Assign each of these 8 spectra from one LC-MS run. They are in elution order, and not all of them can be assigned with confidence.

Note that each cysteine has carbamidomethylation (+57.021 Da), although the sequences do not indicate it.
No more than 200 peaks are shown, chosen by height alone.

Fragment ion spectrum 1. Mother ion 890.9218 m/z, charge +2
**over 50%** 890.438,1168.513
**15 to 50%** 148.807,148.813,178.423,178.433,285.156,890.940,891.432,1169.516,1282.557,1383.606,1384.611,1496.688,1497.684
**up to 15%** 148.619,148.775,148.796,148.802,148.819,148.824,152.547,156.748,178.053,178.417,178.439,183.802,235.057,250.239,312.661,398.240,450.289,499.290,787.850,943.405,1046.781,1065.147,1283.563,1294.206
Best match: NAVLTNPQGDYDTSTGK
Confidence in the match: 90%
Bonds covered: 5 of 16
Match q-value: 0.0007
Measured neutral mass: 1779.829 Da
Termini: one end was not made by the enzyme
Peaks accounted for:
b3+: 285.156
b4+: 398.240
b5+: 499.290
y9+: 943.405
y11+: 1168.513
y11+ isotope: 1169.516
y12+: 1282.557
y12+ isotope: 1283.563
y13+: 1383.606
y13+ isotope: 1384.611
y14+: 1496.688
y14+ isotope: 1497.684

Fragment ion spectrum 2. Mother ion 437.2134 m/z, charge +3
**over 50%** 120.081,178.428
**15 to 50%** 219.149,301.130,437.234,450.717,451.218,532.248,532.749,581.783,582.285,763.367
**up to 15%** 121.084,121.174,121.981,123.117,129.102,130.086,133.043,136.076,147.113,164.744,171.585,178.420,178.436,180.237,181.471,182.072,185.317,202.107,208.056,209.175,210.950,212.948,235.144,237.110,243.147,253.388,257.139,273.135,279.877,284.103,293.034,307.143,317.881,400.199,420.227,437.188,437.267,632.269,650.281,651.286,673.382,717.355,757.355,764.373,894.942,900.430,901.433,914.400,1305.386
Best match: FVYHLS[Formyl]DLCK
Confidence in the match: 90%
Bonds covered: 8 of 9
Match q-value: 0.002
Measured neutral mass: 1308.618 Da
Peaks accounted for:
imm. F: 120.081
imm. F isotope: 121.084
y1-H2O+: 129.102
y1-NH3+: 130.086
imm. C(cam): 133.043
imm. Y: 136.076
y1+: 147.113
y3-NH3++: 202.107
a2+: 219.149
internal-YH-CO: 273.135
internal-YH: 301.130
y2+: 307.143
internal-VYH: 400.199
y3+: 420.227
y7++: 450.717
y7++ isotope: 451.218
y8++: 532.248
y8++ isotope: 532.749
y9++: 581.783
y9++ isotope: 582.285
y5-H2O+: 632.269
y5+: 650.281
y5+ isotope: 651.286
y6+: 763.367
y6+ isotope: 764.373
y7+: 900.430
y7+ isotope: 901.433

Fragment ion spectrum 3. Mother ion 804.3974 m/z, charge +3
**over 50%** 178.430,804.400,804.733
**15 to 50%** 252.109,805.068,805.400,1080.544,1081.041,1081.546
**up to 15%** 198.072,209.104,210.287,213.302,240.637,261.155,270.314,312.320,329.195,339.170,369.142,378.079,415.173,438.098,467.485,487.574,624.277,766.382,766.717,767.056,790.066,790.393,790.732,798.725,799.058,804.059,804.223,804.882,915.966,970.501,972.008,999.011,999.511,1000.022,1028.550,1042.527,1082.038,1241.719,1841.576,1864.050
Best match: [Carbamyl]-AHYGGFTVQNEANKYQISVNK
Confidence in the match: 35%
Measured neutral mass: 2410.170 Da
Peaks accounted for:
b2+: 252.109
y2+: 261.155
b3+: 415.173
b11++: 624.277
y20+++: 766.382
y20+++ isotope: 766.717
y20+++ 2nd isotope: 767.056
prec-NH3+++: 798.725
prec-NH3+++ isotope: 799.058
prec+++: 804.400
prec+++ isotope: 804.733
prec+++ 2nd isotope: 805.068
prec+++ 3rd isotope: 805.400
y17++: 970.501
y18++: 999.011
y18++ isotope: 999.511
y19++: 1080.544
y19++ isotope: 1081.041
y19++ 2nd isotope: 1081.546

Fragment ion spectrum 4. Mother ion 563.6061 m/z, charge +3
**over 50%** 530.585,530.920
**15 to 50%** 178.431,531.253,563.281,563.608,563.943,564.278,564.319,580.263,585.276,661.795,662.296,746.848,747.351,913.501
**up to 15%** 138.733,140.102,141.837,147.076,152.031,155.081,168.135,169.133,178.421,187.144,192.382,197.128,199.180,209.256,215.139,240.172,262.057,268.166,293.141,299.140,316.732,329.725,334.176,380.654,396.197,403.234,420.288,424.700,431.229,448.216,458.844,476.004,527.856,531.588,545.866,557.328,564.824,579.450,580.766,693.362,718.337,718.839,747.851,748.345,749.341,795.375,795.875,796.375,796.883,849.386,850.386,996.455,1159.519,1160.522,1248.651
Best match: VPGLYYFTYHAS[Formyl]SR
Confidence in the match: 45%
Lower-ranked matches: VPGLYYFTYHASS[Formyl]R [45%]
Measured neutral mass: 1687.796 Da
Peaks accounted for, assuming the first:
a2+: 169.133
b2+: 197.128
internal-PGL: 268.166
y5++: 293.141
internal-GLY: 334.176
internal-PGLY: 431.229
y4+: 448.216
y13+++: 530.585
y13+++ isotope: 530.920
y13+++ 2nd isotope: 531.253
y13+++ 3rd isotope: 531.588
prec+++: 563.608
prec+++ isotope: 563.943
prec+++ 2nd isotope: 564.278
y9++: 580.263
y9++ isotope: 580.766
y5+: 585.276
y10++: 661.795
y10++ isotope: 662.296
b6+: 693.362
y11++: 718.337
y11++ isotope: 718.839
y12++: 746.848
y12++ isotope: 747.351
y12++ 2nd isotope: 747.851
y13++: 795.375
y13++ isotope: 795.875
y13++ 2nd isotope: 796.375
y13++ 3rd isotope: 796.883
y7+: 849.386
y7+ isotope: 850.386
y8+: 996.455
y9+: 1159.519
y9+ isotope: 1160.522

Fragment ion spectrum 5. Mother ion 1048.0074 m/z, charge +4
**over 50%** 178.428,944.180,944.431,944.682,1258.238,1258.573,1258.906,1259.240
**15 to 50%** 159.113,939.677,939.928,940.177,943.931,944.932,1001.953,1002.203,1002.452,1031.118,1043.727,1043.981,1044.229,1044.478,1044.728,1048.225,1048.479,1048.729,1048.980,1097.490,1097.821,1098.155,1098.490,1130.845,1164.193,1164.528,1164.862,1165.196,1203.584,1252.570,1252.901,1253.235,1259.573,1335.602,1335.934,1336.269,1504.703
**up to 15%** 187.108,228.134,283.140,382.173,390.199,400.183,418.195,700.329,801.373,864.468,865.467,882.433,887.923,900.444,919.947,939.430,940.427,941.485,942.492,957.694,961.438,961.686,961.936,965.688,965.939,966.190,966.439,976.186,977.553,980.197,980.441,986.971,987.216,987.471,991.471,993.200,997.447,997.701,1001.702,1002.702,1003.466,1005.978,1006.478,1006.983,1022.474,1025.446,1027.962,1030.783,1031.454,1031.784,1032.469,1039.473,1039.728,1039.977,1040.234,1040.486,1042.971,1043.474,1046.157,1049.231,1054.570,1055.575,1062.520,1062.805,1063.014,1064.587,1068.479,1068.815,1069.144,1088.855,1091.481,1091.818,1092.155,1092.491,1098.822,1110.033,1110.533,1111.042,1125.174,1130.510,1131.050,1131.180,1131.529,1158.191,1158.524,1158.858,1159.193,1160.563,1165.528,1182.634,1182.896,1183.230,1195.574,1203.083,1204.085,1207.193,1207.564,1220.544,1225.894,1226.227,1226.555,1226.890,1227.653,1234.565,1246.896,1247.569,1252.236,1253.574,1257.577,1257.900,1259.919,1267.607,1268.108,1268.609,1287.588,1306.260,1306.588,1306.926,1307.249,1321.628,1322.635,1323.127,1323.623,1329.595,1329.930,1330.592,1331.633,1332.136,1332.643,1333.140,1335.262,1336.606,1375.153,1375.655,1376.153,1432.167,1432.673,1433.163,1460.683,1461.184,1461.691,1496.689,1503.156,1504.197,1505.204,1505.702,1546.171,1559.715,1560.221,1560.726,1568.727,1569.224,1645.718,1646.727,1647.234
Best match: VQWKVDNALQSGNSQESVTEQDSKDSTYSLSS[Formyl]TLTLSK
Confidence in the match: 10%
Lower-ranked matches: VQWKVDNALQSGNSQESVTEQDSKDSTYSLS[Formyl]STLTLSK [10%]; VQWKVDNALQSGNSQESVTEQDSKDSTYSLSSTLTLS[Formyl]K [10%]; VQWKVDNALQSGNSQESVTEQDSKDSTYSLSST[Formyl]LTLSK [5%]
Measured neutral mass: 4188.000 Da
Peaks accounted for, assuming the first:
b2+: 228.134
y8+: 864.468
y8+ isotope: 865.467
b8+: 941.485
b8+ isotope: 942.492
y9+: 977.553
b9+: 1054.570
b9+ isotope: 1055.575
y10+: 1064.587
y20++: 1110.033
y20++ isotope: 1110.533
y20++ 2nd isotope: 1111.042
b10+: 1182.634
y22++: 1203.083
y22++ isotope: 1203.584
y22++ 2nd isotope: 1204.085
y11+: 1227.653
b23-NH3++: 1257.577
y23++: 1267.607
y23++ isotope: 1268.108
y23++ 2nd isotope: 1268.609
b24-NH3++: 1321.628
y24++: 1331.633
y24++ isotope: 1332.136
y24++ 2nd isotope: 1332.643
y24++ 3rd isotope: 1333.140
y25++: 1375.153
y25++ isotope: 1375.655
y25++ 2nd isotope: 1376.153
y26++: 1432.167
y26++ isotope: 1432.673
y26++ 2nd isotope: 1433.163
y27++: 1460.683
y27++ isotope: 1461.184
y27++ 2nd isotope: 1461.691
y28++: 1504.197
y28++ isotope: 1504.703
y28++ 2nd isotope: 1505.204
y28++ 3rd isotope: 1505.702
y29-NH3++: 1559.715
y29-NH3++ isotope: 1560.221
y29-NH3++ 2nd isotope: 1560.726

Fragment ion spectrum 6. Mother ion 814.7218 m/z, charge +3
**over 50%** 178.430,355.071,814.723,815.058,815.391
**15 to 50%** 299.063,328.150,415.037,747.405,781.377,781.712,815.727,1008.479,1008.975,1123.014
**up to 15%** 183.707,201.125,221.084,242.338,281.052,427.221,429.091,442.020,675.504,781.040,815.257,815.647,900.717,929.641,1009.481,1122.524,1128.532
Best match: TPEVTCVVVDVS[Formyl]HEDPEVQFK
Confidence in the match: 25%
Lower-ranked matches: TPEVT[Formyl]CVVVDVSHEDPEVQFK [10%]
Measured neutral mass: 2441.144 Da
Peaks accounted for, assuming the first:
b3+: 328.150
b4+: 427.221
y6+: 747.405
y20+++: 781.040
y20+++ isotope: 781.377
y20+++ 2nd isotope: 781.712
prec+++: 814.723
prec+++ isotope: 815.058
prec+++ 2nd isotope: 815.391
prec+++ 3rd isotope: 815.727
y17++: 1008.479
y17++ isotope: 1008.975
y17++ 2nd isotope: 1009.481
y19++: 1122.524
y9+: 1128.532

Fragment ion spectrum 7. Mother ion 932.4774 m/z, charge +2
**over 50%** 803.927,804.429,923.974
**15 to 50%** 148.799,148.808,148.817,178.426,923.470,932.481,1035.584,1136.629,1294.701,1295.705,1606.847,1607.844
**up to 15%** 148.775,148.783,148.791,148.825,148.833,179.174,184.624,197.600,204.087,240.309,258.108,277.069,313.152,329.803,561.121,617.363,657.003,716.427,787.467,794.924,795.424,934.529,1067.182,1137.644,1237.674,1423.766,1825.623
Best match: QEPSQGTTTFAVTS[Formyl]ILR
Confidence in the match: 55%
Lower-ranked matches: QEPSQGTTTFAVT[Formyl]SILR [30%]
Measured neutral mass: 1862.940 Da
Peaks accounted for, assuming the first:
b2+: 258.108
internal-PSQ: 313.152
y5+: 617.363
y6+: 716.427
y7+: 787.467
y15-H2O++: 794.924
y15-H2O++ isotope: 795.424
y15++: 803.927
y15++ isotope: 804.429
prec-H2O++: 923.470
prec-NH3++: 923.974
prec++: 932.481
y8+: 934.529
y9+: 1035.584
y10+: 1136.629
y11+: 1237.674
y12+: 1294.701
y12+ isotope: 1295.705
y15+: 1606.847
y15+ isotope: 1607.844

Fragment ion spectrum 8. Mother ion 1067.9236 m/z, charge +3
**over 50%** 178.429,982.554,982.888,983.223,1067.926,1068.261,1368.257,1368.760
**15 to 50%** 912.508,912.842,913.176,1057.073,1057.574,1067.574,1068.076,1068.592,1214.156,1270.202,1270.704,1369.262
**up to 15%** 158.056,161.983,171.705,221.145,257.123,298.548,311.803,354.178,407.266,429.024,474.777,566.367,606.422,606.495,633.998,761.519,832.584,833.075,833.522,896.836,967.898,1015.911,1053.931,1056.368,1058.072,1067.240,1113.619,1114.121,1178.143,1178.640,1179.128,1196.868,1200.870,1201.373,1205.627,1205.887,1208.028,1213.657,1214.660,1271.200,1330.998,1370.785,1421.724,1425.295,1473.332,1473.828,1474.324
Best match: [Carbamyl]-NVPLPVIAELPPKVSVFVPPRDGFFGNPR
Confidence in the match: 30%
Measured neutral mass: 3200.749 Da
Peaks accounted for:
b1+: 158.056
b2+: 257.123
b3+: 354.178
internal-VPLP: 407.266
y27+++: 982.554
y27+++ isotope: 982.888
y27+++ 2nd isotope: 983.223
y19++: 1057.073
y19++ isotope: 1057.574
y19++ 2nd isotope: 1058.072
prec+++: 1067.926
prec+++ isotope: 1068.261
prec+++ 2nd isotope: 1068.592
y20++: 1113.619
y20++ isotope: 1114.121
y21++: 1178.143
y21++ isotope: 1178.640
y22++: 1213.657
y22++ isotope: 1214.156
y22++ 2nd isotope: 1214.660
y23++: 1270.202
y23++ isotope: 1270.704
y23++ 2nd isotope: 1271.200
y25++: 1368.257
y25++ isotope: 1368.760
y25++ 2nd isotope: 1369.262
y27++: 1473.332
y27++ isotope: 1473.828
y27++ 2nd isotope: 1474.324

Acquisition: The sample originates from Homo sapiens. Recorded for this sample: material: synovial fluid, immunoprecipitated; clinical group: rheumatoid arthritis. Peptides were produced with trypsin as the protease. The instrument was Orbitrap Fusion Lumos, and the fragmentation method was HCD.